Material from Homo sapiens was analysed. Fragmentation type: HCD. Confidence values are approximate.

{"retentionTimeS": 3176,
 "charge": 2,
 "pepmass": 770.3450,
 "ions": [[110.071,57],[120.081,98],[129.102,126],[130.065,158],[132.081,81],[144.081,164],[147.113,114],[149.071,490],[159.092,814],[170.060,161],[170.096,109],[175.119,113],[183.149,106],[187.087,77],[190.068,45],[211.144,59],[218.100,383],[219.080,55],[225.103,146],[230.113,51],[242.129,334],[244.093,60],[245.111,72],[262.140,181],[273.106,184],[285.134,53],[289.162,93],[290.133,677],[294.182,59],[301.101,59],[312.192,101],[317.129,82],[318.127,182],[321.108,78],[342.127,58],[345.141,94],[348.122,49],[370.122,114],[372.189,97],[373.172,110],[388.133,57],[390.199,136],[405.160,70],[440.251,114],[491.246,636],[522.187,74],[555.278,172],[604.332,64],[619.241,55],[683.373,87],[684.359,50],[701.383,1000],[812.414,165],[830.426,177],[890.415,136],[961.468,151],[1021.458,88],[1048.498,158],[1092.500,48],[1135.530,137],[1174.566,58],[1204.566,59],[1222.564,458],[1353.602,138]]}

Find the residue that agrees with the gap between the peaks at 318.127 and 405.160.
Measured gap 87.033 versus residue mass 87.032: a match to serine (S).

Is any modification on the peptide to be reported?
No modification to report.

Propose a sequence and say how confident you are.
{"WMSSSMEPITQDK": "99%"}

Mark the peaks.
147.113 y1, 262.140 y2, 390.199 y3, 491.246 y4, 604.332 y5, 701.383 y6, 830.426 y7, 961.468 y8, 1048.498 y9, 1135.530 y10, 1222.564 y11, 1353.602 y12, 318.127 b2, 405.160 b3, 129.102 y1-H2O, 245.111 y2-NH3, 372.189 y3-H2O, 373.172 y3-NH3, 683.373 y6-H2O, 684.359 y6-NH3, 812.414 y7-H2O, 290.133 a2, 183.149 int. PI-CO, 211.144 int. PI, 219.080 int. MS, 230.113 int. TQ, 244.093 int. QD, 294.182 int. PIT-H2O, 312.192 int. PIT, 345.141 int. TQD, 348.122 int. SME, 440.251 int. PITQ, 555.278 int. PITQD, 159.092 immonium W

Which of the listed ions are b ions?
b2 and b3.